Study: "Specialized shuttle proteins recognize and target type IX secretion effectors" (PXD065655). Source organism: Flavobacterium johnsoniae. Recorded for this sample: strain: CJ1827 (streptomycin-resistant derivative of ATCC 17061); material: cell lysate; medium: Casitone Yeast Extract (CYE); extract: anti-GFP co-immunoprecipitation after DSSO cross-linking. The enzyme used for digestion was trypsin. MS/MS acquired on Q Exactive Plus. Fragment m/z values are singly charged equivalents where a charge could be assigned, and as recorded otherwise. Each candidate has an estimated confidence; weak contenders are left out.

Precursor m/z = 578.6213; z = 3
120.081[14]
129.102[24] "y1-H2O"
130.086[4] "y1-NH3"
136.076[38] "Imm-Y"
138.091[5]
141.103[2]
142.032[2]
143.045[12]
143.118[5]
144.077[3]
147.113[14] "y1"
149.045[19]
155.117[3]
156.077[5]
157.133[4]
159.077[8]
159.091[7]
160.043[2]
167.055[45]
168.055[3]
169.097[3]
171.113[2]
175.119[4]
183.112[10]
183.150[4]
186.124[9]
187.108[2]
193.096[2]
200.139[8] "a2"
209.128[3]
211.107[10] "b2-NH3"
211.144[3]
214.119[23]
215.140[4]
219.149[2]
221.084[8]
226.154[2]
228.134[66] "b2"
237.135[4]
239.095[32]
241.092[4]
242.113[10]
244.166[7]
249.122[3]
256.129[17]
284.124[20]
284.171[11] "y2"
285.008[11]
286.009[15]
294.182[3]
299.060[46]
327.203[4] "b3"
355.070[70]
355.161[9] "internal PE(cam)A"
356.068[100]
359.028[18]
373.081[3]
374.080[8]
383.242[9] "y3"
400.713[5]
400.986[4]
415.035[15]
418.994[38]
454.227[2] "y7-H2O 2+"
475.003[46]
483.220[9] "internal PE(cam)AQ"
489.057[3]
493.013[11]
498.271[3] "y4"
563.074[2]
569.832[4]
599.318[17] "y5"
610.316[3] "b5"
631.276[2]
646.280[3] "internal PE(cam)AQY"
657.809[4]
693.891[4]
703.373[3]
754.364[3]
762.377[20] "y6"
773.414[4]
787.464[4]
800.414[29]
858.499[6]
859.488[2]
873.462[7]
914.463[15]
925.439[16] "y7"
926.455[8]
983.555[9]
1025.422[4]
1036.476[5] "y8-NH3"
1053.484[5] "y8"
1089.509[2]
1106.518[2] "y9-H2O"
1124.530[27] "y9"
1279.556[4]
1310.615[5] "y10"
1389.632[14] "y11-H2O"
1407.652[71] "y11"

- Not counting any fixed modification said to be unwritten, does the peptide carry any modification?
  Yes, this peptide has carbamidomethylation on E5.

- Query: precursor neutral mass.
  By the relation M = (m/z − 1.00728) × 3, M is 1732.842 Da.

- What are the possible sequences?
  LNVPE(cam)AQYYTDVHK
Estimated probability: 0.90

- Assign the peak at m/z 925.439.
  At m/z 925.439: y7, corresponding to the last 7 residues (YYTDVHK), charge 1+.

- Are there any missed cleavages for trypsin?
  None present.